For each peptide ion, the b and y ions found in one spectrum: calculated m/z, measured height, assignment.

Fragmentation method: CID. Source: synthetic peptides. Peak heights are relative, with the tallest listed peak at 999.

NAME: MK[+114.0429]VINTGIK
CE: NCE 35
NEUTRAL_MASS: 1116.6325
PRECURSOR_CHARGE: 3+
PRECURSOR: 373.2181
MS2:
130.602 <10> <y2^2+>; 147.113 <170> <y1>; 159.113 <20> <y3^2+>;
187.596 <50> <b2^2+>; 209.637 <50> <y4^2+>; 237.131 <160> <b3^2+>;
260.197 <999> <y2>; 266.658 <100> <y5^2+>; 293.673 <240> <b4^2+>;
317.218 <190> <y3>; 323.200 <120> <y6^2+>; 350.694 <350> <b5^2+>;
374.186 <70> <b2>; 401.218 <100> <b6^2+>; 418.266 <240> <y4>;
429.729 <90> <b7^2+>; 473.254 <280> <b3>; 486.271 <270> <b8^2+>;
493.803 <190> <y8^2+>; 532.309 <390> <y5>; 586.338 <90> <b4>;
645.393 <70> <y6>; 700.381 <50> <b5>; 744.461 <20> <y7>

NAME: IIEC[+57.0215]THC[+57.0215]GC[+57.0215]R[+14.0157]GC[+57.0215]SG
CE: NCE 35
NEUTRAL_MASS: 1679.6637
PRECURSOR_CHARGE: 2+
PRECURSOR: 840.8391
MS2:
356.218 <20> <b3>; 380.123 <60> <y4>; 384.150 <20> <y7^2+>;
464.165 <40> <y8^2+>; 532.695 <210> <y9^2+>; 550.240 <180> <y5>;
566.223 <70> <b9^2+>; 617.296 <40> <b5>; 651.281 <140> <b10^2+>;
663.234 <589> <y11^2+>; 679.792 <100> <b11^2+>; 710.271 <190> <y6>;
727.755 <739> <y12^2+>; 754.355 <160> <b6>; 759.807 <350> <b12^2+>;
767.292 <919> <y7>; 784.297 <500> <y13^2+>; 803.323 <150> <b13^2+>;
914.386 <220> <b7>; 927.323 <999> <y8>; 971.407 <130> <b8>;
1064.382 <529> <y9>; 1131.438 <100> <b9>; 1165.430 <330> <y10>;
1325.460 <160> <y11>; 1454.503 <110> <y12>

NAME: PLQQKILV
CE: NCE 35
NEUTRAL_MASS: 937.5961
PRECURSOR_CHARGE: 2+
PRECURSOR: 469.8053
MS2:
211.144 <218> <b2>; 231.170 <256> <y2>; 298.182 <13> <b5^2+>;
339.203 <269> <b3>; 344.254 <13> <y3>; 354.724 <333> <b6^2+>;
364.737 <38> <y6^2+>; 411.266 <999> <b7^2+>; 421.279 <51> <y7^2+>;
595.356 <179> <b5>; 600.408 <179> <y5>; 708.440 <500> <b6>;
728.466 <448> <y6>; 821.524 <346> <b7>; 841.551 <64> <y7>

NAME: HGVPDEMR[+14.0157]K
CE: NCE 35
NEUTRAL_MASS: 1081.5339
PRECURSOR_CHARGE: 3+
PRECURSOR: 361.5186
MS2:
147.113 <30> <y1>; 195.088 <140> <b2>; 196.108 <50> <b4^2+>;
224.639 <230> <y3^2+>; 253.622 <30> <b5^2+>; 289.160 <999> <y4^2+>;
294.156 <440> <b3>; 317.230 <100> <y2>; 318.143 <50> <b6^2+>;
346.673 <80> <y5^2+>; 383.663 <30> <b7^2+>; 391.209 <10> <b4>;
395.200 <400> <y6^2+>; 444.734 <40> <y7^2+>; 448.270 <180> <y3>;
468.721 <120> <b8^2+>; 473.245 <280> <y8^2+>; 506.236 <779> <b5>;
577.313 <90> <y4>; 635.278 <80> <b6>; 692.340 <30> <y5>;
789.392 <30> <y6>

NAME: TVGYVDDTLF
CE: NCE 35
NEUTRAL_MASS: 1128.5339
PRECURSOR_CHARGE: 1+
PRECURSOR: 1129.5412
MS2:
421.208 <41> <b4>; 520.277 <122> <b5>; 635.304 <122> <b6>;
709.340 <82> <y6>; 750.330 <204> <b7>; 851.378 <347> <b8>;
872.404 <41> <y7>; 929.425 <306> <y8>; 964.462 <999> <b9>

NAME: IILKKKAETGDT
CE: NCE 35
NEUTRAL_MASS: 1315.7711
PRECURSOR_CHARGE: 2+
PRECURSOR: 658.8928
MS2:
227.175 <50> <b2>; 340.259 <20> <b3>; 393.162 <30> <y4>;
468.354 <20> <b4>; 489.267 <30> <y9^2+>; 513.340 <70> <b9^2+>;
522.204 <10> <y5>; 541.850 <70> <b10^2+>; 545.809 <290> <y10^2+>;
593.241 <40> <y6>; 596.449 <50> <b5>; 599.364 <999> <b11^2+>;
602.351 <60> <y11^2+>; 721.336 <80> <y7>; 724.544 <30> <b6>;
795.581 <20> <b7>; 849.431 <190> <y8>; 924.624 <70> <b8>;
977.526 <80> <y9>; 1090.610 <120> <y10>

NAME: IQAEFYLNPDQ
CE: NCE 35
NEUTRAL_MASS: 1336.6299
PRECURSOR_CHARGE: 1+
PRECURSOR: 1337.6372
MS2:
473.199 <88> <y4>; 586.283 <59> <y5>; 589.298 <44> <b5>;
749.346 <132> <y6>; 752.361 <206> <b6>; 865.445 <338> <b7>;
896.415 <147> <y7>; 979.488 <999> <b8>; 1025.457 <29> <y8>;
1076.541 <44> <b9>; 1096.495 <88> <y9>; 1191.568 <220> <b10>

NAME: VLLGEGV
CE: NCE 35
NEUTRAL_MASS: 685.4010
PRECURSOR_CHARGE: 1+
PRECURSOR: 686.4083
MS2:
213.160 <40> <b2>; 304.150 <40> <y3>; 326.244 <90> <b3>;
361.172 <220> <y4>; 383.265 <100> <b4>; 474.256 <999> <y5>;
512.308 <869> <b5>; 569.329 <370> <b6>; 587.340 <90> <y6>

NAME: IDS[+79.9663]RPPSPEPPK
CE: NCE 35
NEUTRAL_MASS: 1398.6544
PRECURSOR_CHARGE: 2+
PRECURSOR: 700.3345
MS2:
229.118 <30> <b2>; 244.166 <100> <y2>; 341.218 <829> <y3>;
373.665 <10> <b6^2+>; 396.117 <30> <b3>; 417.181 <10> <b7^2+>;
424.729 <30> <y8^2+>; 465.708 <40> <b8^2+>; 470.261 <40> <y4>;
502.780 <260> <y9^2+>; 552.218 <210> <b4>; 567.314 <130> <y5>;
578.755 <50> <b10^2+>; 586.279 <999> <y10^2+>; 627.282 <70> <b11^2+>;
643.792 <110> <y11^2+>; 649.271 <20> <b5>; 654.346 <50> <y6>;
751.398 <30> <y7>; 833.355 <80> <b7>; 848.451 <400> <y8>;
1004.552 <30> <y9>; 1059.451 <569> <b9>; 1156.503 <20> <b10>